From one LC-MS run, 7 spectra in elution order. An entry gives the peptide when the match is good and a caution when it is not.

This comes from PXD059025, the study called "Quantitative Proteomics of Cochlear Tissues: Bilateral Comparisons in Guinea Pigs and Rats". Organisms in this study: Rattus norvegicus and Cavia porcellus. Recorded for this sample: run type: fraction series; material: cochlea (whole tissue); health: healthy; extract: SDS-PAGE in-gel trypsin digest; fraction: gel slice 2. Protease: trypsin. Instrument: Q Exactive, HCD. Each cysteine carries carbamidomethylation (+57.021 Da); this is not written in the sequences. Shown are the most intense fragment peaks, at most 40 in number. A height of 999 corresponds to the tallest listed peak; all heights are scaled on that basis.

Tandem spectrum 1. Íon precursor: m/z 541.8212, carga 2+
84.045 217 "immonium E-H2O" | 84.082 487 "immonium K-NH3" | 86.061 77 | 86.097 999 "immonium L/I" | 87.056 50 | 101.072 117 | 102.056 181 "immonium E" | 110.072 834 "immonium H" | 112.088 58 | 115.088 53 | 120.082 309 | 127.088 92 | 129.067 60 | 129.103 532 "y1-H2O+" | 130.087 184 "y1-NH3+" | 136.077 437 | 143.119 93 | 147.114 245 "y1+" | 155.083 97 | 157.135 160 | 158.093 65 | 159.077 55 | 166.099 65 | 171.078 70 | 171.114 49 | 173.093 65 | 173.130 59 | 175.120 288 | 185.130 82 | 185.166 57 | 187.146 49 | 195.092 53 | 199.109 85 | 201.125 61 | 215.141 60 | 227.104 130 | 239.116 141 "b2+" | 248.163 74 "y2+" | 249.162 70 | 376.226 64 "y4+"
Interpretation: HTLIIEGATK
Estimated probability: 0.90
Explained intensity: 57%
Backbone bonds with an ion: 4 of 9
From protein: Myosin-binding protein C, slow-type (Mybpc1, Q63518)
Precursor neutral mass: 1081.628 Da
Order taken from the database: H1-T2, L3-E6, G7-A8

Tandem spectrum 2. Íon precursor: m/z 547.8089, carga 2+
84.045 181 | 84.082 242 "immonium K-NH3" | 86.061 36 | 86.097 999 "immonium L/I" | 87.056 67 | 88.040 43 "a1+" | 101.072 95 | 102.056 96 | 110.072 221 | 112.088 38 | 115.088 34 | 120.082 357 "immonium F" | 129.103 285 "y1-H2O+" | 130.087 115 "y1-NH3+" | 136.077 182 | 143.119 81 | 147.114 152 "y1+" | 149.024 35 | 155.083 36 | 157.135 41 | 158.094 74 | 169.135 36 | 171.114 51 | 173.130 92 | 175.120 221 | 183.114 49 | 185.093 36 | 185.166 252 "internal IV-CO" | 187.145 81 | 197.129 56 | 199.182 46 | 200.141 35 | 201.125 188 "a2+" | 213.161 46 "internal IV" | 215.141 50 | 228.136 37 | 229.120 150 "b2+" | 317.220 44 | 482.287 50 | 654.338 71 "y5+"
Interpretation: DLIVCLFSK
Estimated probability: 0.35
Could also be: DLLVGDLHGR (0.25)
Another sequence also explains some of the peaks.
Precursor neutral mass: 1093.603 Da

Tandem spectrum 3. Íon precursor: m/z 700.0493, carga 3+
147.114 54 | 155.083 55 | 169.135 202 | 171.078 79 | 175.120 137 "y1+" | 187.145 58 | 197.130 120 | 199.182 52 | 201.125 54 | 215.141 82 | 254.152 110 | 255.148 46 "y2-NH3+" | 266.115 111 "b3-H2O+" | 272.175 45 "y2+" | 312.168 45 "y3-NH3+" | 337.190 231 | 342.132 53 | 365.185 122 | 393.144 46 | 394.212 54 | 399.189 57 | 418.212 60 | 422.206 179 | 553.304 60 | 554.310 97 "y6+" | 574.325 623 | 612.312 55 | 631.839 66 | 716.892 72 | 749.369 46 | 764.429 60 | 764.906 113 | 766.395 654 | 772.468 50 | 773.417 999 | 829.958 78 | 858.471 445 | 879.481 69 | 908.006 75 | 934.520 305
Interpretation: EGPMGLPGIDGRPGPIGPAGPR
Estimated probability: 0.60
Precursor neutral mass: 2097.126 Da

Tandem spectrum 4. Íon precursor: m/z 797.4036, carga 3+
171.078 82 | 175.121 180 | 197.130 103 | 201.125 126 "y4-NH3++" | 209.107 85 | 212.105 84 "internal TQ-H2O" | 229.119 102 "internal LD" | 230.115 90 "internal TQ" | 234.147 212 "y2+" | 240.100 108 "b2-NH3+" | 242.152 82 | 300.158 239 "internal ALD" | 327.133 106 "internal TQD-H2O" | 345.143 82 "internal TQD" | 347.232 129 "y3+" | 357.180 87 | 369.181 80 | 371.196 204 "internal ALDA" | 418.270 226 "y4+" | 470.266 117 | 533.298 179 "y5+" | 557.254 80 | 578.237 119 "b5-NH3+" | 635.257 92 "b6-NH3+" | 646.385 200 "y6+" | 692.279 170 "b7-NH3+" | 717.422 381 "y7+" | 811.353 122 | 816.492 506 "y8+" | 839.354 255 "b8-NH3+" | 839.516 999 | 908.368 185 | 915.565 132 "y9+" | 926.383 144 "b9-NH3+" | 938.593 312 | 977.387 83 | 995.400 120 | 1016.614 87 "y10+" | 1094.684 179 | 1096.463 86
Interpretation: QQNSHGGFSSTQDTVVALDALSK
Estimated probability: 0.90
Explained intensity: 57%
Backbone bonds with an ion: 9 of 22
Precursor neutral mass: 2389.189 Da
Order taken from the database: Q1-D13, S22-K23

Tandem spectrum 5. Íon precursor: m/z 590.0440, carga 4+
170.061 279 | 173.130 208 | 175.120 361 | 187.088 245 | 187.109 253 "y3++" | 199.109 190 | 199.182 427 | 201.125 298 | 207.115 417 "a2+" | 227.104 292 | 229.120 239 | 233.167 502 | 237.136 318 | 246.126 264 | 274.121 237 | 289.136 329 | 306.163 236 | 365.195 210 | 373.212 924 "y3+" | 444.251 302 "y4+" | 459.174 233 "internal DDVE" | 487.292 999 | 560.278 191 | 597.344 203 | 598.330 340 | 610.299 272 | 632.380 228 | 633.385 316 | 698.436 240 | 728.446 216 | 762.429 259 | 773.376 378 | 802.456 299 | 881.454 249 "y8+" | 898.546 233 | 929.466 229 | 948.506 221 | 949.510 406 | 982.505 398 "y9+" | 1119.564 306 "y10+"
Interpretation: FSWFIDDVEVHTAQTHAPEK
Estimated probability: 0.90
Explained intensity: 24%
Backbone bonds with an ion: 5 of 19
Precursor neutral mass: 2356.147 Da
Order taken from the database: F1-V10, A13-H16, P18-K20
Apparently also in the isolation window: VHQFFNVGLIQPGSVK (3+), giving b2+ 237.136, b3+ 365.195, y5+ 487.292, b6+ 773.376, y9+ 898.546, b8+ 929.466

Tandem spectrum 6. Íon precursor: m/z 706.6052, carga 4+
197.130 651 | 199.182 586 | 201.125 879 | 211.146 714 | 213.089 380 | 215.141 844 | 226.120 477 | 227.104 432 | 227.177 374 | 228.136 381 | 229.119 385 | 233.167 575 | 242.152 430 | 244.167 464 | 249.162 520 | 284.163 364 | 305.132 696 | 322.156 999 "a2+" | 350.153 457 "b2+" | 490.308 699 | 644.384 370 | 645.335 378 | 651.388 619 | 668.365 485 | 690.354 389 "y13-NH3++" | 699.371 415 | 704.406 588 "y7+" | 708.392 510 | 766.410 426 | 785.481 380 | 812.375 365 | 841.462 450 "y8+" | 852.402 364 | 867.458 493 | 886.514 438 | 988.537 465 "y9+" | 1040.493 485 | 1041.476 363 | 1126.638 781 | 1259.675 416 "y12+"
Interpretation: WYLFGM[Oxidation]GNEVDVHSALFHGQALTSK
Estimated probability: 0.60
Precursor neutral mass: 2822.392 Da

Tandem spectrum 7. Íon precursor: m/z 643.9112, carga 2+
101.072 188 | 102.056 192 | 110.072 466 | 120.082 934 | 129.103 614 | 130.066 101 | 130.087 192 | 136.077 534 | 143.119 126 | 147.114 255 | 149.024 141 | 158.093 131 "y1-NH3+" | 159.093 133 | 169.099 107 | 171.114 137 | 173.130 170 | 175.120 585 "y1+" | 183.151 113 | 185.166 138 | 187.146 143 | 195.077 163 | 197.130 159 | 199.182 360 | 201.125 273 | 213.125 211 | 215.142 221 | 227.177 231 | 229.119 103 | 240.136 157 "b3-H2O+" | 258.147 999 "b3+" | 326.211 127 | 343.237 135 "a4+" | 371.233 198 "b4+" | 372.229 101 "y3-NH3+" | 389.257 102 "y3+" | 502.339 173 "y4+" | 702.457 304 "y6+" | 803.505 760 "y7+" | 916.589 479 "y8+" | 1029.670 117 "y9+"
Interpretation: SGLLLTSILTLR
Estimated probability: 0.99
Explained intensity: 39%
Backbone bonds with an ion: 7 of 11
Precursor neutral mass: 1285.808 Da
Order taken from the database: S1-L3, S7-I8, T10-L11